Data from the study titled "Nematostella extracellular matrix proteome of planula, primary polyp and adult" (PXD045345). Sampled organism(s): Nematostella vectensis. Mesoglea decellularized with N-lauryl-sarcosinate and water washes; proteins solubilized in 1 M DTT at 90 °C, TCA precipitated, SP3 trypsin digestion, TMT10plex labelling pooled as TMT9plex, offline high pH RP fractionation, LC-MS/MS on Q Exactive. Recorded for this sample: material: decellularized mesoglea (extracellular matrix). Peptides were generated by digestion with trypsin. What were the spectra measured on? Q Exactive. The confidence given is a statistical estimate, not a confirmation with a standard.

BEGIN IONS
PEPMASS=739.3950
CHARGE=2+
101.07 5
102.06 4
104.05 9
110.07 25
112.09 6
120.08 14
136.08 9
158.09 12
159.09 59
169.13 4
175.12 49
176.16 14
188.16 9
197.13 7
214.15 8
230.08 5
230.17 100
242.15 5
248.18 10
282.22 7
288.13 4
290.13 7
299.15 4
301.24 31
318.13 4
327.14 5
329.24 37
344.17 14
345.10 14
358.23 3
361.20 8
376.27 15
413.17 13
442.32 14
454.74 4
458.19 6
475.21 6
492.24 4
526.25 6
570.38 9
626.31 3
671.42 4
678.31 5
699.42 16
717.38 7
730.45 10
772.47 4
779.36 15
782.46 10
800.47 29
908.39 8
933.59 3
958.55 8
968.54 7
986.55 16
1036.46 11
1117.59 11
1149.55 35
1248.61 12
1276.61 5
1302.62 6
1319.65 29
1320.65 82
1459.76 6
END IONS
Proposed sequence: (+229.16)-VLQETWMWR (confidence 0.99)
Modifications: a TMT 6/10/11-plex tag on the N-terminus
Calculated monoisotopic mass: 1476.7750 Da
Precursor error: +0.3 ppm
Share of listed intensity explained: 62%
Backbone bonds with an ion: 8 of 8
Neutral mass: 1476.775 Da
Order not fixed by the main ion series: none
Peak assignments:
101.07	immonium Q
102.06	immonium E
104.05	immonium M
112.09	immonium R-NH3
158.09	y1-NH3
159.09	immonium W
175.12	y1
214.15	internal LQ-CO
230.17	intact tag
242.15	internal LQ
288.13	internal TW
290.13	internal WM-CO
301.24	a1
318.13	internal WM
329.24	b1
344.17	y2-NH3
361.20	y2
442.32	b2
475.21	y3-NH3
492.24	y3
570.38	b3
671.42	a4
678.31	y4
699.42	b4
772.47	a5
779.36	y5
782.46	b5-H2O
800.47	b5
958.55	a6
968.54	b6-H2O
986.55	b6
1036.46	y7
1117.59	b7
1149.55	y8